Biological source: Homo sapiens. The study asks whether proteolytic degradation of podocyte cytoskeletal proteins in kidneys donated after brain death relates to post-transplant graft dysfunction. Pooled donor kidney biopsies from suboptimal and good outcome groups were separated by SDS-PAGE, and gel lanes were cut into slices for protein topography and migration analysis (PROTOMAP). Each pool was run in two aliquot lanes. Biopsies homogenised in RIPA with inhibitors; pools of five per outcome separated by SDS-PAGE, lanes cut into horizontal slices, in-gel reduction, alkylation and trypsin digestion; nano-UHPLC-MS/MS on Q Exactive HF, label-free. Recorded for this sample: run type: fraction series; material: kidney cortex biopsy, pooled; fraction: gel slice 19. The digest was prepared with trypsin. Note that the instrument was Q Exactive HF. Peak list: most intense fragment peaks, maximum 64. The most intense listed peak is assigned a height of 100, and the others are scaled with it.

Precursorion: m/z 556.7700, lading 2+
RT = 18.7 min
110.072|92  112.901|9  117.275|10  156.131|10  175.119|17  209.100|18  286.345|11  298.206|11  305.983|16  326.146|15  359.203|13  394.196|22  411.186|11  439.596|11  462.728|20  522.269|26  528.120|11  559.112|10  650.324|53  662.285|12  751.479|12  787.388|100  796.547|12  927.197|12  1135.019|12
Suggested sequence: TSHHQYPSR
Conf.: highly likely
Lower-ranked matches: n/a
Molecular formula: C47H69N17O15 | Backbone bonds with an ion: 6 of 8 | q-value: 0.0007 | Protein match: Androgen-induced gene 1 protein (AIG1, Q9NVV5) | Position in protein: 147-155 | Species: Homo sapiens | Measured neutral mass: 1111.525 Da
Marked peaks:
110.072|92 [imm H]  112.901|9 [?]  117.275|10 [?]  156.131|10 [?]  175.119|17 [y1]  209.100|18 [?]  286.345|11 [?]  298.206|11 [?]  305.983|16 [?]  326.146|15 [b3]  359.203|13 [y3]  394.196|22 [y6^2]  411.186|11 [?]  439.596|11 [?]  462.728|20 [y7^2]  522.269|26 [y4]  528.120|11 [?]  559.112|10 [?]  650.324|53 [y5]  662.285|12 [?]  751.479|12 [?]  787.388|100 [y6]  796.547|12 [?]  927.197|12 [?]  1135.019|12 [?]